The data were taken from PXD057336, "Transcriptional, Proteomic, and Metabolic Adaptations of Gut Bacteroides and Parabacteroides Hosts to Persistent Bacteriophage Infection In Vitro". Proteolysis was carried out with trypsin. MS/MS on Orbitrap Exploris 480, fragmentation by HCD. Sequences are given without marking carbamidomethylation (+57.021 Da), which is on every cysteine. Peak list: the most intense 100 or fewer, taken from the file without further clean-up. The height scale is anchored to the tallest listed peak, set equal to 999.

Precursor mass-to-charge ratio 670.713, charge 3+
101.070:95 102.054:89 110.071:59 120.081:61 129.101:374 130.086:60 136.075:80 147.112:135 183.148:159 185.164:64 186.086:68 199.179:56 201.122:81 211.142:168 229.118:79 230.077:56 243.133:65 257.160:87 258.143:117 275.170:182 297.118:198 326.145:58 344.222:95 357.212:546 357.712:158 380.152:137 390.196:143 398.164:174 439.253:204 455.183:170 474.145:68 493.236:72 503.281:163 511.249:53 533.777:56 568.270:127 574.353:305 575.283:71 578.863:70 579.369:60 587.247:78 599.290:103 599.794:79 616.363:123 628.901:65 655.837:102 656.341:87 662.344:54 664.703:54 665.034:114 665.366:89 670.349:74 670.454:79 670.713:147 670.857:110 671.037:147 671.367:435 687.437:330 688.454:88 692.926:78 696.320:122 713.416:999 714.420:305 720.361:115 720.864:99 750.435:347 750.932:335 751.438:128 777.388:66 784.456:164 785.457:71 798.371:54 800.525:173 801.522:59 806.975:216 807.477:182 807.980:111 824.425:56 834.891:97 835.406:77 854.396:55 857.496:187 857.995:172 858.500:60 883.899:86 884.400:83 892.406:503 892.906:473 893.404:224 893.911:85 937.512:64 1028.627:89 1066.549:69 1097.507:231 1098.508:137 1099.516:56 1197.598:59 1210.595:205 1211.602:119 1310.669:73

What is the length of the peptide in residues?
Its length is 18 residues.

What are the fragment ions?
357.212 internal EVK; 129.101 y1-H2O+; 750.435 y13++; 750.932 y13++ iso1; 687.437 y6+; 574.353 y5+; 1097.507 b10+; 806.975 y14++; 1210.595 b11+; 297.118 b3+; 857.496 y15++; 807.477 y14++ iso1; 398.164 b4+; 800.525 y7+; 857.995 y15++ iso1; 1098.508 b10+ iso1; 380.152 b4-H2O+; 147.112 y1+; 751.438 y13++ iso2; 1211.602 b11+ iso1; 665.034 precursor-NH3+++; 807.980 y14++ iso2; 101.070 imm Q; 344.222 y6++; 665.366 precursor-NH3+++ iso1; 1028.627 y9+; 102.054 imm E; 692.926 y12++; 493.236 b5-H2O+; 578.863 y10++; 579.369 y10++ iso1; 130.086 y1-NH3+; 858.500 y15++ iso2; 801.522 y7+ iso1; 1099.516 b10+ iso2; 854.396 b8+; 662.344 b12++; 664.703 precursor-H2O+++; 511.249 b5+

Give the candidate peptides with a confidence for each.
(pyro)-QGQTLDEVKDLLLGELKK (90%)
Probable second peptide in the scan: TSHEIQKIEMLENDDLAPLIDQK, 4+, precursor 670.84. Ions: 275.170 y2+; 326.145 b3+; 390.196 y3+; 455.183 b4+; 503.281 y4+; 568.270 b5+; 616.363 y5+; 713.416 y6+; 784.456 y7+; 824.425 b7+; 937.512 b8+; 1066.549 b9+; 1310.669 b11+